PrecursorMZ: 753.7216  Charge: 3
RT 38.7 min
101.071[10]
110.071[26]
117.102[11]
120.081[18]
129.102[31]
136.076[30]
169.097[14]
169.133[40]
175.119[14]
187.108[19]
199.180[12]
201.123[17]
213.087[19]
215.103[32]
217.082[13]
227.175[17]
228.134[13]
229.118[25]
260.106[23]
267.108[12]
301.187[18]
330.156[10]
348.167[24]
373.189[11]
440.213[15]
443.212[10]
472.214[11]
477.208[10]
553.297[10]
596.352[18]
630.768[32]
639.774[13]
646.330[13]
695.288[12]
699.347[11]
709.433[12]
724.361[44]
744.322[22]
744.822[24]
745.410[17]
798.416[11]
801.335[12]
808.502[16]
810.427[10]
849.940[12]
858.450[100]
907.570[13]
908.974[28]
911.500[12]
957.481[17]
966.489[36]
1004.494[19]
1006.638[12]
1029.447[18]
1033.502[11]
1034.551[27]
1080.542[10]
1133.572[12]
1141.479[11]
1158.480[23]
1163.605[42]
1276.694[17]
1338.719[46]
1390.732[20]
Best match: VDIDTPDINIEGSEGKFKGPK
ID confidence: almost certain
Mods: none; Chemical formula: C99H159N25O35; Monoisotopic mass: 2258.1430 Da; Intensity explained: 36%; Bonds covered: 10 of 20; Protein: Neuroblast differentiation-associated protein AHNAK (AHNAK, Q09666); Protein positions: 3712-3732; Taxon: Homo sapiens; Order not shown by the fragments: P6-I8, G12-K18, G19-K21
Ion assignments:
- imm(F), 120.081
- y1-H2O, 129.102
- a2, 187.108
- b2, 215.103
- y3, 301.187
- int(PDIN), 440.213
- b4, 443.212
- int(PDINI), 553.297
- y16-NH3^2, 849.940
- y16^2, 858.450
- y17^2, 908.974
- y18-H2O^2, 957.481
- y18^2, 966.489
- y10, 1034.551
- y20^2, 1080.542
- y11, 1163.605
- y12, 1276.694
- y13, 1390.732

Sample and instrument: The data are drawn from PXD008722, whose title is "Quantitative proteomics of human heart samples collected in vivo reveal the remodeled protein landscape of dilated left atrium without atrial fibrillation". Sampled organism(s): Homo sapiens. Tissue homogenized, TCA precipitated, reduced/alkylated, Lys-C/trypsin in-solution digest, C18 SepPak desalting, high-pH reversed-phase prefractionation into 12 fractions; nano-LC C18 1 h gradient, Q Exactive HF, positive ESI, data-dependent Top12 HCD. Conditions of this sample: material: right atrium biopsy; clinical group: mitral valve regurgitation; fraction: 7. The proteins were cleaved with trypsin. Fragmentation technique: HCD.